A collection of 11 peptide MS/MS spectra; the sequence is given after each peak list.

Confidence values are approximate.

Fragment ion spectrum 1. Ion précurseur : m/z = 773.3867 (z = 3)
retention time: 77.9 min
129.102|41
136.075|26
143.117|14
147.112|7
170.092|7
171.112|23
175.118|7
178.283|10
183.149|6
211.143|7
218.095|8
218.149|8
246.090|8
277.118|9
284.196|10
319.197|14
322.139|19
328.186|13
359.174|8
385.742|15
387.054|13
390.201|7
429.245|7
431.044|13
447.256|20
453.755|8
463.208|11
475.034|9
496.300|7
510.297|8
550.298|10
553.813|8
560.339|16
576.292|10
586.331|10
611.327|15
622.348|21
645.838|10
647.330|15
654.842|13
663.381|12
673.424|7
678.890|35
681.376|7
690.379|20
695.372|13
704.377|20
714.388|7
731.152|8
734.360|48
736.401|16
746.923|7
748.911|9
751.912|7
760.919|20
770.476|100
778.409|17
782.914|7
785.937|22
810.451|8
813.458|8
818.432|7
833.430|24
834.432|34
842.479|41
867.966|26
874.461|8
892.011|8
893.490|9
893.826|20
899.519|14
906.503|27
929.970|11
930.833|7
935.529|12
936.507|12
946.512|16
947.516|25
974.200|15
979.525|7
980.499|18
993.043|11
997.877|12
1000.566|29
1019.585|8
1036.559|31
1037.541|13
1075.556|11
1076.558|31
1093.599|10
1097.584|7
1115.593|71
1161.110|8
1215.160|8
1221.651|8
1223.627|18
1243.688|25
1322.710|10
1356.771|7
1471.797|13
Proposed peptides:
#1 NMLTSSGASFTYVKEIEVWR: 90%
Molecular formula: C104H160N26O32S
Source protein: E3 ubiquitin-protein ligase RNF213 (RNF213, Q63HN8)
Residues: 921-940
Fragment annotation: y1+ 175.12; y9+ 1221.65; y9++ 611.33; y10+ 1322.71; y16++ 929.97; y17++ 980.50; b2+ 246.09; b3+ 359.17; y14-NH3++ 834.43; a2+ 218.10; Y immonium 136.08

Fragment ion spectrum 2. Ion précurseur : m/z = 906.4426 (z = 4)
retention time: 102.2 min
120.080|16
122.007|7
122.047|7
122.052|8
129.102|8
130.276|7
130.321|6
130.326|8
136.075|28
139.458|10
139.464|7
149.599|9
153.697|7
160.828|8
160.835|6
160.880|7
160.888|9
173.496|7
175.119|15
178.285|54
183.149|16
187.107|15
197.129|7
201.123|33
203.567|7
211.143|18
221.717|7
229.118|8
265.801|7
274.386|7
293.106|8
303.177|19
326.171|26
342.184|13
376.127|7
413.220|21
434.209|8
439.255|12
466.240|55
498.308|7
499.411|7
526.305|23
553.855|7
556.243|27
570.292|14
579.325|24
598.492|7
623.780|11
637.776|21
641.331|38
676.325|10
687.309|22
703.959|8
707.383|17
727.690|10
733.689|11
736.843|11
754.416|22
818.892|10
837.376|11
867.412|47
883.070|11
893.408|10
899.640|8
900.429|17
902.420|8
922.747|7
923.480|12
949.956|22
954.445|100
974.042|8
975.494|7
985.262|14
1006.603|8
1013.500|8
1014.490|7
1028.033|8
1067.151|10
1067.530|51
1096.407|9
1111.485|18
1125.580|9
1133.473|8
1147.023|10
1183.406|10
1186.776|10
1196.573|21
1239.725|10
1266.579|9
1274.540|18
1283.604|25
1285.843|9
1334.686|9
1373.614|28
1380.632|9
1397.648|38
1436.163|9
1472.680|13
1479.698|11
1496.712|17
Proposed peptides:
#1 DLPLMALPPC(+57.02)HALC(+57.02)QFYVVNSELSC(+57.02)QLYQR: 99%
Molecular formula: C160H248N42O46S4
Source protein: Thymidylate synthase (TYMS, P04818)
Residues: 186-215
Fragment annotation: y1+ 175.12; y2+ 303.18; y3+ 466.24; y4+ 579.33; y5+ 707.38; y6+ 867.41; y6++ 434.21; y7+ 954.45; y8+ 1067.53; y9+ 1196.57; y10+ 1283.60; y11+ 1397.65; y12+ 1496.71; b2+ 229.12; b3+ 326.17; b4+ 439.26; b5+ 570.29; b6+ 641.33; b7+ 754.42; y10-NH3+ 1266.58; y11-NH3+ 1380.63; y12-NH3+ 1479.70; a2+ 201.12; internal LP-CO 183.15; internal LP 211.14; internal PLM 342.18; internal SC(+57.02)Q 376.13; internal PLMA 413.22; internal PLMAL 526.31; internal PPC(+57.02)HAL 676.33; F immonium 120.08; Y immonium 136.08

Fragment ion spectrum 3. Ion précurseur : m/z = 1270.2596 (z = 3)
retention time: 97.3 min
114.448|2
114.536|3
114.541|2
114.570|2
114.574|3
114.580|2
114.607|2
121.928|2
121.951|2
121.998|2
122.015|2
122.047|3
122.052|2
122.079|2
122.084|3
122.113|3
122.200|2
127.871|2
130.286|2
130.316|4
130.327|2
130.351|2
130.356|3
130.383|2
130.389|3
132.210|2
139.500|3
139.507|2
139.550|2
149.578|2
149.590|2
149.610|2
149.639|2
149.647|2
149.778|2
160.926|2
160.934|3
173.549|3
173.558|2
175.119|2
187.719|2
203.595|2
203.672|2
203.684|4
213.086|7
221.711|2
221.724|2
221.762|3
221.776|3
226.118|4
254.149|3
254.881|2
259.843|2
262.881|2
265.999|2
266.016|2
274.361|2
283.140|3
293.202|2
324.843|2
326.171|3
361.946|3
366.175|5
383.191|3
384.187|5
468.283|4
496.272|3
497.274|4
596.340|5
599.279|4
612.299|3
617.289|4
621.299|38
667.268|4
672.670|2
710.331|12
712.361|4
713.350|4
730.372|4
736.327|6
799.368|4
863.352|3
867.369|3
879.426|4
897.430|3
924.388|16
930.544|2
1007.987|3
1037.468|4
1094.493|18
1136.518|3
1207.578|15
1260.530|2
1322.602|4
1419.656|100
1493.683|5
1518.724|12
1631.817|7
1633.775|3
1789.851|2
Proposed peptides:
#1 SSQNSLLSDGFGSNVGEDPQGTLVPDLGLGMDGPYER: 99%
Molecular formula: C161H250N44O61S
Source protein: Tensin-3 (TNS3, Q68CZ2)
Residues: 515-551
Fragment annotation: y1+ 175.12; y5+ 621.30; y6+ 736.33; y7+ 867.37; y8+ 924.39; y9+ 1037.47; y10+ 1094.49; y11+ 1207.58; y12+ 1322.60; y13+ 1419.66; y13++ 710.33; y14+ 1518.72; y15+ 1631.82; b6+ 617.29; b7+ 730.37; b11+ 1136.52; b15+ 1493.68; b6-H2O+ 599.28; b7-H2O+ 712.36; b7-NH3+ 713.35; internal DP 213.09; internal PQ 226.12; internal PQG 283.14; internal PDL 326.17; internal PDLG 383.19; internal PQGT 384.19; internal PQGTL 497.27; internal PQGTLV 596.34

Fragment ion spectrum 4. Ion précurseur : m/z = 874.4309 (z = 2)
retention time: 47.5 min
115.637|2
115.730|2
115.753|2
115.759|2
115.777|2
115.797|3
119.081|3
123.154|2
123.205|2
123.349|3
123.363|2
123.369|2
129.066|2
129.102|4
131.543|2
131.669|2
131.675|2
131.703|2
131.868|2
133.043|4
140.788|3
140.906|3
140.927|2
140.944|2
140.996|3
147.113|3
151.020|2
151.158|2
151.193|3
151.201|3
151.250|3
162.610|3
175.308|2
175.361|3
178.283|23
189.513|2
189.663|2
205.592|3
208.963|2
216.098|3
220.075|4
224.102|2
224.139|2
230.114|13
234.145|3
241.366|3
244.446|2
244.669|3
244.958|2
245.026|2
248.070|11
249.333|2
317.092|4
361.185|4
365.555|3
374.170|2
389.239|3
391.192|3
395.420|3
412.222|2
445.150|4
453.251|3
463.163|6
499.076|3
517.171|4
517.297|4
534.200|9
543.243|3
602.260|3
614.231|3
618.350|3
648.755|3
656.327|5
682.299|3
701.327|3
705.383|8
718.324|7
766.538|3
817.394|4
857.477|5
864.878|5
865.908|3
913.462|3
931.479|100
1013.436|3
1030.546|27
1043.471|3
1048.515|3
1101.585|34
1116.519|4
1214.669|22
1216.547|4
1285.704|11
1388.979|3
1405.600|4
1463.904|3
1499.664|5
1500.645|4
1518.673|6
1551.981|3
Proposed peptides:
#1 C(+57.02)SSQALAVPESTGALEK: 99%
Molecular formula: C72H122N20O28S
Source protein: Rap guanine nucleotide exchange factor 6 (RAPGEF6, Q8TEU7)
Residues: 1293-1309
Fragment annotation: y1+ 147.11; y3+ 389.24; y5+ 517.30; y6+ 618.35; y7+ 705.38; y9+ 931.48; y10+ 1030.55; y11+ 1101.59; y12+ 1214.67; y13+ 1285.70; b2+ 248.07; b4+ 463.16; b5+ 534.20; b7+ 718.32; b8+ 817.39; y1-H2O+ 129.10; y9-H2O+ 913.46; b3-H2O+ 317.09; b4-H2O+ 445.15; b5-NH3+ 517.17; a1+ 133.04; a2+ 220.08; internal GA 129.07; internal SQ 216.10; internal TGA 230.11; internal SSQA 374.17; internal PESTGA 543.24

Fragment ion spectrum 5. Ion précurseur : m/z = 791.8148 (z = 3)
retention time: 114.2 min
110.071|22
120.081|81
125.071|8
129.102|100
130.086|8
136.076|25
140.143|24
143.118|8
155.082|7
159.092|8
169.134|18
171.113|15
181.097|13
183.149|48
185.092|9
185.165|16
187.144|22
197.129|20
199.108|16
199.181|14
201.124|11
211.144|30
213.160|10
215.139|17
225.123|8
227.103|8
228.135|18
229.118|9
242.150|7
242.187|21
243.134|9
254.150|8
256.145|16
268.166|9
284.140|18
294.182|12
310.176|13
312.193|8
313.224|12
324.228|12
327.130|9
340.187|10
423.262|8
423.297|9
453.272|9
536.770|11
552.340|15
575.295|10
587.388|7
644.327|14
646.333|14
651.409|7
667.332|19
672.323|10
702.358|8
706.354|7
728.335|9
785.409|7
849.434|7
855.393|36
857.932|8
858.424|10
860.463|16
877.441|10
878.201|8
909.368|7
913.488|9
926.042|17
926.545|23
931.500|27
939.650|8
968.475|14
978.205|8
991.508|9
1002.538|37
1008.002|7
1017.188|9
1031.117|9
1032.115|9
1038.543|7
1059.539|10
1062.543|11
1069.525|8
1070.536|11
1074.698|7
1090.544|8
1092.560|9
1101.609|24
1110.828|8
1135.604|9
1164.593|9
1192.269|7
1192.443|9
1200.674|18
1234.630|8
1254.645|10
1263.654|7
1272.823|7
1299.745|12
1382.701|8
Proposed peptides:
#1 LKAPIPIELVVVVAATLASHFGK: 99%
Molecular formula: C113H189N27O28
Source protein: Sulfate transporter (SLC26A2, P50443)
Residues: 329-351
Fragment annotation: y5+ 575.30; y6+ 646.33; y8+ 860.46; y9+ 931.50; y10+ 1002.54; y11+ 1101.61; y12+ 1200.67; y13+ 1299.75; y18++ 926.04; y20++ 1031.12; b2+ 242.19; b3+ 313.22; b10+ 1074.70; b11++ 587.39; b12+ 1272.82; y1-H2O+ 129.10; y1-NH3+ 130.09; y9-H2O+ 913.49; b4-NH3++ 197.13; b8-NH3++ 423.26; internal VAA 242.15; internal IPI 324.23; internal PIE 340.19; internal IPIE 453.27; internal PIELV 552.34; internal PIELVV 651.41; H immonium 110.07; F immonium 120.08; y18++ M+1 926.55

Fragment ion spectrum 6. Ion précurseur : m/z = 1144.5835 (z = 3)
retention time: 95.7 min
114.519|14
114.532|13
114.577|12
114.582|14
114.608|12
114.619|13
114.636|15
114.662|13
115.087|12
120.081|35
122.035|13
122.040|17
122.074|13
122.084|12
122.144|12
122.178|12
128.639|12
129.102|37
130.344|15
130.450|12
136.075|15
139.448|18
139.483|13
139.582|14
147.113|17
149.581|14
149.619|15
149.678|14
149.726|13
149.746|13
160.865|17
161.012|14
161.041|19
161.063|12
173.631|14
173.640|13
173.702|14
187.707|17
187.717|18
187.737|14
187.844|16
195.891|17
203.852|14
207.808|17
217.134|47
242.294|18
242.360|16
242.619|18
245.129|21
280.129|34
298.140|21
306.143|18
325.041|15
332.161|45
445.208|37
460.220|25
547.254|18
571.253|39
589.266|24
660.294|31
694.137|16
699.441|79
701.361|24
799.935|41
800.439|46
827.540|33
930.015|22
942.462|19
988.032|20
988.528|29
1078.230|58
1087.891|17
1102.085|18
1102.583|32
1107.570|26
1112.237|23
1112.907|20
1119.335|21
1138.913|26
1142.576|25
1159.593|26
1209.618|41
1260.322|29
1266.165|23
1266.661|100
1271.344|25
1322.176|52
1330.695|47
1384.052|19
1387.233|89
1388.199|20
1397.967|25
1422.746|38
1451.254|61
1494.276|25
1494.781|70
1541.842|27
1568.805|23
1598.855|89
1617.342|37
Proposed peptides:
#1 (+42.01)-ASPFSGALQLTDLDDFIGPSQEC(+57.02)IKPVKVEK: 90%
Molecular formula: C153H243N37O50S
Source protein: Cytosolic iron-sulfur assembly component 3 (CIAO3, Q9H6Q4)
Residues: 2-32
Fragment annotation: y1+ 147.11; y6+ 699.44; y7+ 827.54; y13+ 1541.84; y14+ 1598.86; y14++ 799.94; y16++ 930.02; y21++ 1209.62; y22++ 1266.17; y27++ 1494.28; b3+ 298.14; b4+ 445.21; b6+ 589.27; b7+ 660.29; y1-H2O+ 129.10; b3-H2O+ 280.13; b6-H2O+ 571.25; precursor-NH3+++ 1138.91; internal SPF 332.16; internal PFSGA 460.22; F immonium 120.08; y14++ M+1 800.44; y27++ M+1 1494.78

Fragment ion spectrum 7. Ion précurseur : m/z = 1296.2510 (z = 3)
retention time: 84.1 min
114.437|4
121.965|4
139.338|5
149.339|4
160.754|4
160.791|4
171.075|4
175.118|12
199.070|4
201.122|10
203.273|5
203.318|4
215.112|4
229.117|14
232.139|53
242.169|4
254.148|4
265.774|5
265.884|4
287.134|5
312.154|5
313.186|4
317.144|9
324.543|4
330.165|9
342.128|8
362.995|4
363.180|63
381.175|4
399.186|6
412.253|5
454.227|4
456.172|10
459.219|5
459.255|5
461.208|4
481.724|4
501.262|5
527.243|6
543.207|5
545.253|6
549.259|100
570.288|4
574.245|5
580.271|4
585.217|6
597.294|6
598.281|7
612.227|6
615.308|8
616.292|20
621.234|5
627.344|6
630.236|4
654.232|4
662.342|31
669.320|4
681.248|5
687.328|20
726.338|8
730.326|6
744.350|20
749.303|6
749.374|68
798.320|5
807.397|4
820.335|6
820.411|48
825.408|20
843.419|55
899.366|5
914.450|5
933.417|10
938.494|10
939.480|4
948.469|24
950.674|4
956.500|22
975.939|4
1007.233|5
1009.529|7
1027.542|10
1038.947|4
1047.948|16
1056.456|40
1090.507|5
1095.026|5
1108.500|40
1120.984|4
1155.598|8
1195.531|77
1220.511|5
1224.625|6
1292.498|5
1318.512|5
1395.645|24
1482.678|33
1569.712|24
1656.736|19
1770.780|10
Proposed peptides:
#1 DITSQAAGVLAQSSTSEEPDENSSSVTSC(+57.02)QASLWMGR: 99%
Molecular formula: C157H252N46O65S2
Source protein: RING finger protein 141 (RNF141, Q8WVD5)
Residues: 109-145
Fragment annotation: y1+ 175.12; y2+ 232.14; y3+ 363.18; y4+ 549.26; y5+ 662.34; y6+ 749.37; y7+ 820.41; y8+ 948.47; y9+ 1108.50; y10+ 1195.53; y12+ 1395.65; y13+ 1482.68; y14+ 1569.71; y15+ 1656.74; y16+ 1770.78; y19++ 1056.46; y20++ 1120.98; b2+ 229.12; b3+ 330.17; b5+ 545.25; b6+ 616.29; b7+ 687.33; b8+ 744.35; b9+ 843.42; b10+ 956.50; b11+ 1027.54; b12+ 1155.60; y2-NH3+ 215.11; y19-NH3++ 1047.95; y22-NH3++ 1220.51; b3-H2O+ 312.15; b4-H2O+ 399.19; b5-H2O+ 527.24; b7-H2O+ 669.32; b8-H2O+ 726.34; b9-H2O+ 825.41; b10-H2O+ 938.49; b10-NH3+ 939.48; b11-H2O+ 1009.53; b13-H2O+ 1224.63; a2+ 201.12; internal SQA 287.13; internal LAQ 313.19; internal TSQ 317.14; internal EPD 342.13; internal VLAQ 412.25; internal PDEN 456.17; internal PDENS 543.21; internal PDENSS 630.24

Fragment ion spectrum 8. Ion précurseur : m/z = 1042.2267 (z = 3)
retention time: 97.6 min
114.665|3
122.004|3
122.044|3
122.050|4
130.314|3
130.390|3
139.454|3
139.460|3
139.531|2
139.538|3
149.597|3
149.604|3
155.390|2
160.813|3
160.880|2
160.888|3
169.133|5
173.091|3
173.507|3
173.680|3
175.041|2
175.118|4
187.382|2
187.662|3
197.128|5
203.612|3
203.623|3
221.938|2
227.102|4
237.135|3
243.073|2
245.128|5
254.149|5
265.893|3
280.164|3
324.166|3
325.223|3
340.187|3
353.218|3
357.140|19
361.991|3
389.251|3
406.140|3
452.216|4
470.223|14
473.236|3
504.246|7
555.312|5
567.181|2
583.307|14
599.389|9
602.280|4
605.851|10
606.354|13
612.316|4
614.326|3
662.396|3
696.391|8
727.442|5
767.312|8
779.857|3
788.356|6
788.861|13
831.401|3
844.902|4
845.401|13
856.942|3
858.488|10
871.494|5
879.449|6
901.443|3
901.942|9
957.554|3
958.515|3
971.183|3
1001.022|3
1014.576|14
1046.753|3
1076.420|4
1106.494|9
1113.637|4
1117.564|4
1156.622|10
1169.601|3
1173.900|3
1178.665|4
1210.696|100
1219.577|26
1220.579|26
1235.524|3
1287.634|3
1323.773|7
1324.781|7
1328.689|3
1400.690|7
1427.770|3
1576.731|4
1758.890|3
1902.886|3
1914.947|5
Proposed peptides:
#1 VHSPEGC(+57.02)PEILPSGDLLIPVGVMQPLTLR: 99%
Molecular formula: C139H230N36O41S2
Source protein: Plexin-A3 (PLXNA3, P51805)
Residues: 677-705
Fragment annotation: y1+ 175.12; y3+ 389.25; y5+ 599.39; y6+ 727.44; y7+ 858.49; y8+ 957.55; y9+ 1014.58; y10+ 1113.64; y11+ 1210.70; y11++ 605.85; y12+ 1323.77; y12++ 662.40; b2+ 237.14; b3+ 324.17; b7+ 767.31; b10+ 1106.49; b11+ 1219.58; b15++ 788.36; b16++ 844.90; b17++ 901.44; b18+ 1914.95; internal PVG 254.15; internal PEI 340.19; internal PVGV 353.22; internal PSGD 357.14; internal PSGDL 470.22; internal PSGDLL 583.31; internal PVGVMQ 612.32; y11++ M+1 606.35; b11+ M+1 1220.58; y12+ M+1 1324.78

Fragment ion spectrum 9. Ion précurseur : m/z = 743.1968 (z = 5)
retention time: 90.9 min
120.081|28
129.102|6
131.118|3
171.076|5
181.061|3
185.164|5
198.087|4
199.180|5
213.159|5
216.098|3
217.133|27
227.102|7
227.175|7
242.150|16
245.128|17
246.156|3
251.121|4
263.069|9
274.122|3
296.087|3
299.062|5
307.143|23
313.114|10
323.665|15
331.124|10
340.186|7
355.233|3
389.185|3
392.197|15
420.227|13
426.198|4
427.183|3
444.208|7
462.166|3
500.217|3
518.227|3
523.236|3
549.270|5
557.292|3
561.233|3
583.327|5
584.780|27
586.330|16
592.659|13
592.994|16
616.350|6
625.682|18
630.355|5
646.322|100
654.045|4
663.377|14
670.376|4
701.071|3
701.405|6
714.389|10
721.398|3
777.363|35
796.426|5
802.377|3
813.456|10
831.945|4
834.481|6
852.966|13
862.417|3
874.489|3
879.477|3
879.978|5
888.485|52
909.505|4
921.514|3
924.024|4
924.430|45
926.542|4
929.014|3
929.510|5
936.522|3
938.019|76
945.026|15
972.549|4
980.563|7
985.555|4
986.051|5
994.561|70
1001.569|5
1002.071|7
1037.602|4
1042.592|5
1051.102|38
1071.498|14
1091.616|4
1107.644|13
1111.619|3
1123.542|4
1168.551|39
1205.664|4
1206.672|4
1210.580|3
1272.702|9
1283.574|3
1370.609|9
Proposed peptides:
#1 VLKNHELSGLNKEELAVLLLQSDPFFMPEIC(+57.02)K: 99%
Molecular formula: C168H271N41O49S2
Source protein: Zinc finger CCCH-type antiviral protein 1 (ZC3HAV1, Q7Z2W4)
Residues: 120-151
Fragment annotation: y2+ 307.14; y3+ 420.23; y4+ 549.27; y5+ 646.32; y5++ 323.67; y6+ 777.36; y6++ 389.19; y7+ 924.43; y8+ 1071.50; y9+ 1168.55; y9++ 584.78; y10+ 1283.57; y11+ 1370.61; b2+ 213.16; b6+ 721.40; b7+ 834.48; b8+ 921.51; b10+ 1091.62; b11+ 1205.66; b14++ 796.43; b15++ 852.97; b16++ 888.49; b16+++ 592.66; b17++ 938.02; b17+++ 625.68; b18++ 994.56; b18+++ 663.38; b19++ 1051.10; b19+++ 701.07; b20++ 1107.64; b23++ 1272.70; y1-H2O+ 129.10; b16-H2O++ 879.48; b16-NH3++ 879.98; b17-H2O++ 929.01; b17-NH3++ 929.51; b18-H2O++ 985.56; b18-NH3++ 986.05; b19-NH3++ 1042.59; b22-NH3++ 1206.67; a2+ 185.16; internal QS-H2O 198.09; internal LL-CO 199.18; internal QS 216.10; internal PF-CO 217.13; internal PE 227.10; internal LL 227.18; internal LQ 242.15; internal PF 245.13; internal IC(+57.02) 274.12; internal QSD-H2O 313.11; internal QSD 331.12; internal PEI 340.19; internal LLQ 355.23; internal PFF 392.20; internal LQSD 444.21; internal PEIC(+57.02) 500.22; internal PFFM 523.24; F immonium 120.08; b16+++ M+1 592.99; b19+++ M+1 701.41

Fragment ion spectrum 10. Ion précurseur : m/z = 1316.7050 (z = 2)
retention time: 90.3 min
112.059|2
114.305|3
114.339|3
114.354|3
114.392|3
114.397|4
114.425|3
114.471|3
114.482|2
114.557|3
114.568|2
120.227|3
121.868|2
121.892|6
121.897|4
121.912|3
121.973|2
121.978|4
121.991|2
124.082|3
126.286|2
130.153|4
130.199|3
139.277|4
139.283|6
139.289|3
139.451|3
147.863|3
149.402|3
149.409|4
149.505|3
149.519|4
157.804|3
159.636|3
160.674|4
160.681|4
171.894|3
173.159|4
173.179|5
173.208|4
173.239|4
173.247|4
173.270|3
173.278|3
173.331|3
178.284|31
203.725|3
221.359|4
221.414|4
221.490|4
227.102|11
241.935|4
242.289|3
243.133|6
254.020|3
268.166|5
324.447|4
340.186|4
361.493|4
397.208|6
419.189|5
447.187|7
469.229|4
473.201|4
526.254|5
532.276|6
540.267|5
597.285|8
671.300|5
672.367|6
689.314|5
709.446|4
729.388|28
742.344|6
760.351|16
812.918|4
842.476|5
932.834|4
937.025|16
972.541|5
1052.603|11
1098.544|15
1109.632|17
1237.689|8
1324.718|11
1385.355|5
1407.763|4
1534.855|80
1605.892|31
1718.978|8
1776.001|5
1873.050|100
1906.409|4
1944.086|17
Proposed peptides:
#1 YGPELEAPGLAPLSQGPLLGPEAVTR: 99%
Molecular formula: C119H190N30O37
Source protein: Protein ELFN1 (ELFN1, P0C7U0)
Residues: 471-496
Fragment annotation: y6+ 672.37; y7+ 729.39; y8+ 842.48; y10+ 1052.60; y11+ 1109.63; y12+ 1237.69; y13+ 1324.72; y15+ 1534.86; y16+ 1605.89; y17+ 1718.98; y18+ 1776.00; y19+ 1873.05; y19++ 937.03; y20+ 1944.09; y20++ 972.54; b4+ 447.19; b6+ 689.31; b7+ 760.35; b11+ 1098.54; b6-H2O+ 671.30; b7-H2O+ 742.34; a4+ 419.19; internal PE 227.10; internal EL 243.13; internal PGL 268.17; internal PEL 340.19; internal GPEL 397.21; internal PELE 469.23; internal PELEA 540.27

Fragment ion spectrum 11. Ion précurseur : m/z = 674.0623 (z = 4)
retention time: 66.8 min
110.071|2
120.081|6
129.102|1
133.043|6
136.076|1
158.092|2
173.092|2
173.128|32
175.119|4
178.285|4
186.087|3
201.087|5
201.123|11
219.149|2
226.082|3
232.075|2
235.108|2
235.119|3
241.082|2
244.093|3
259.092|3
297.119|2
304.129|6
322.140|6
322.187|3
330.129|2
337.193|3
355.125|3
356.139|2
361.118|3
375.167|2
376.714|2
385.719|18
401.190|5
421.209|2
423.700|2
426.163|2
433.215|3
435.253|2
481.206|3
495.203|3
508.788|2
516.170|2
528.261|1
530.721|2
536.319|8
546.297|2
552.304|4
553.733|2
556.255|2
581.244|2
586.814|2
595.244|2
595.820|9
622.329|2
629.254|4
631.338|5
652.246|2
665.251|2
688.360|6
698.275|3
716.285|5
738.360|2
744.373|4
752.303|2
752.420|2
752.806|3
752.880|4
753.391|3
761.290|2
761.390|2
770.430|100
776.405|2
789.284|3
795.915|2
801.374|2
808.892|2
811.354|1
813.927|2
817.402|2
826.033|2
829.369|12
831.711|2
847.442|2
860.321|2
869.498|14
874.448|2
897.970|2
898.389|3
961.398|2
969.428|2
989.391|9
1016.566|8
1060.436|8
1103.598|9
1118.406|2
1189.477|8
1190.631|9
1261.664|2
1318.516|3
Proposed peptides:
#1 SLSMHC(+57.02)LC(+57.02)AEENASSFVPHTLFR: 99%
Molecular formula: C115H177N33O36S3
Source protein: Stonin-1 (STON1, Q9Y6Q2)
Residues: 247-269
Fragment annotation: y1+ 175.12; y2+ 322.19; y4+ 536.32; y5++ 337.19; y6+ 770.43; y6++ 385.72; y7+ 869.50; y7++ 435.25; y8+ 1016.57; y8++ 508.79; y9+ 1103.60; y9++ 552.30; y10+ 1190.63; y10++ 595.82; y11+ 1261.66; y11++ 631.34; y12++ 688.36; y13++ 752.88; y14++ 817.40; y21+++ 831.71; b2+ 201.12; b5+ 556.26; b6+ 716.29; b7+ 829.37; b8+ 989.39; b8++ 495.20; b9+ 1060.44; b9++ 530.72; b10+ 1189.48; b10++ 595.24; b11+ 1318.52; b13++ 752.30; y1-NH3+ 158.09; y6-H2O+ 752.42; y6-H2O++ 376.71; y10-H2O++ 586.81; y11-H2O++ 622.33; y13-NH3++ 744.37; y14-NH3++ 808.89; b6-H2O+ 698.28; b7-H2O+ 811.35; a2+ 173.13; a5+ 528.26; a7+ 801.37; internal AE-CO 173.09; internal NA 186.09; internal AE 201.09; internal EN-H2O 226.08; internal C(+57.02)A 232.08; internal SF 235.11; internal PH 235.12; internal EE-H2O 241.08; internal EN 244.09; internal EE 259.09; internal SSF-H2O 304.13; internal SSF 322.14; internal AEE 330.13; internal SMH 356.14; internal C(+57.02)AE 361.12; internal SSFV 421.21; internal SMHC(+57.02) 516.17; H immonium 110.07; F immonium 120.08; C(cam) immonium 133.04; b13++ M+1 752.81

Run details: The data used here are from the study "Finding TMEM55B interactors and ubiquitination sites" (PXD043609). Taxon: Homo sapiens. The sample: strain: U2OS; material: cells; genotype: overexpression of TMEM55B-GFP; extract: GFP immunoprecipitation, gel bands. Proteins were cut into peptides with trypsin. The peptide ions were fragmented by HCD; the mass spectrometer was Orbitrap Fusion Lumos.